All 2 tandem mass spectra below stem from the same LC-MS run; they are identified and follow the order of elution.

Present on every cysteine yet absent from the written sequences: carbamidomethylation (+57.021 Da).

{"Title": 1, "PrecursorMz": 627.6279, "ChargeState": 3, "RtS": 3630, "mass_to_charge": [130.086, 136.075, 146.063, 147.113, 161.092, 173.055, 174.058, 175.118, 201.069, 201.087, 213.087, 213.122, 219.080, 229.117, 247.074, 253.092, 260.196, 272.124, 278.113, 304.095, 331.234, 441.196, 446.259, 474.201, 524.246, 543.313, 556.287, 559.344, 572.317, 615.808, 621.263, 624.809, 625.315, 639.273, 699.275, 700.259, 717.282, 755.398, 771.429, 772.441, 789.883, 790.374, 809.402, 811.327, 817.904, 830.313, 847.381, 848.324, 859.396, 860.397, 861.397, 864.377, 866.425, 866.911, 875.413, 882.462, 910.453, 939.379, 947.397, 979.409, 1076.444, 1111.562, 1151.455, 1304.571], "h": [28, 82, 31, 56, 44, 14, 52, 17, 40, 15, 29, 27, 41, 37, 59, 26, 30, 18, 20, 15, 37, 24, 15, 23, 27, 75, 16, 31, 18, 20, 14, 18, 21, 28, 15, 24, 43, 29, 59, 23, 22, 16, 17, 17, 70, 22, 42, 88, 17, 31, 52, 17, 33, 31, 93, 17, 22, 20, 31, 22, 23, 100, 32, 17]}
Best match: MN(deam)GTLDHPDQPDLDAIK
Certainty: secure
Chemical formula: C79H125N21O30S; Calculated mass: 1879.8622 Da; Share of listed intensity explained: 37%; Residues the ladder does not order: T4-D6, P8-Q10, P11-D12
Peak labels: y1-NH3 = 130.09, y1 = 147.11, a2 = 219.08, b2 = 247.07, y2 = 260.20, b3 = 304.10, y3 = 331.23, int PDLD = 441.20, y4 = 446.26, y10^2 = 556.29, y5 = 559.34, y11-H2O^2 = 615.81, y11^2 = 624.81, int PDLDAI = 625.32, y7 = 771.43, y15^2 = 817.90, y16-NH3^2 = 866.91, y16^2 = 875.41, y8-NH3 = 882.46, y10 = 1111.56

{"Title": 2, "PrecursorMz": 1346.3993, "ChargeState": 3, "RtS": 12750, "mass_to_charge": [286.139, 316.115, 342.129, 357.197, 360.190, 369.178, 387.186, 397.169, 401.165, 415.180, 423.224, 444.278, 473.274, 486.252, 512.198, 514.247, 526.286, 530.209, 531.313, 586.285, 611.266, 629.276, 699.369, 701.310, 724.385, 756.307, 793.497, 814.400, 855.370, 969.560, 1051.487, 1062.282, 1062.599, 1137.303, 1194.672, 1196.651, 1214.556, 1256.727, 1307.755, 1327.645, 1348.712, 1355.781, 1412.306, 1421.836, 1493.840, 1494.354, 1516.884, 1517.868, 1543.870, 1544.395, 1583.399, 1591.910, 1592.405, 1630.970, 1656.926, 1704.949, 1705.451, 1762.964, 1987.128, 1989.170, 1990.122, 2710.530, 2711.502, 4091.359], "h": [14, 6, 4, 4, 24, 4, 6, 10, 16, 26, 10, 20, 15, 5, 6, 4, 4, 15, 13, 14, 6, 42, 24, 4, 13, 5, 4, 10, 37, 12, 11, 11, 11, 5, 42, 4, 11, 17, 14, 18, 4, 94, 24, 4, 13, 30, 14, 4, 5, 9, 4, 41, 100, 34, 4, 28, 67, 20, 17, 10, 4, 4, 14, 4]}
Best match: VEGEVDPEPVYIPTPSVIEPMKPLLLPQPEVLSPTVK
Certainty: probable
Chemical formula: C187H302N40O56S; Calculated mass: 4036.1734 Da; Share of listed intensity explained: 84%; Residues the ladder does not order: V1-G3, P7-E8, P9-V10, P13-T14, P15-E19, P20-K22, P23-L25, P27-Q28, P29-L32, P34-K37
Peak labels: b3 = 286.14, int EGE = 316.12, int DPE = 342.13, int PMK = 357.20, int PVY = 360.19, a4 = 387.19, b4-H2O = 397.17, int GEVD = 401.17, b4 = 415.18, int PEPV = 423.22, y4 = 444.28, int PVYI = 473.27, a5 = 486.25, b5 = 514.25, int PSVIE = 526.29, y5 = 531.31, int PEPVY = 586.29, b6-H2O = 611.27, b6 = 629.28, int PEPVYI = 699.37, b8 = 855.37, y9 = 969.56, b10 = 1051.49, y11 = 1194.67, b11 = 1214.56, y23^2 = 1256.73, y12 = 1307.76, b12 = 1327.65, y25^2 = 1355.78, y26^2 = 1412.31, y27^2 = 1493.84, y27^2 13C = 1494.35, y14-NH3 = 1516.88, y29-NH3^2 = 1583.40, y29^2 = 1591.91, y29^2 13C = 1592.41, y15 = 1630.97, y31^2 = 1704.95, y31^2 13C = 1705.45, y18 = 1987.13, y25 = 2710.53

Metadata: The sample was obtained from Homo sapiens. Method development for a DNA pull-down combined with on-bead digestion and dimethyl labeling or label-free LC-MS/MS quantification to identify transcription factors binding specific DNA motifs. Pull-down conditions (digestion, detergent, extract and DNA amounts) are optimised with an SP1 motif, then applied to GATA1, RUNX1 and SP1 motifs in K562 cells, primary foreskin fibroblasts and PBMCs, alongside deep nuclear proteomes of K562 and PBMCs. Sample conditions: strain: K562; treatment: none (nuclear proteome); extract: nuclear extract, FASP digest; method: label-free, SAX fractionation; fraction: SAX pH 3. Digestion was done with trypsin. The fragmentation method was HCD.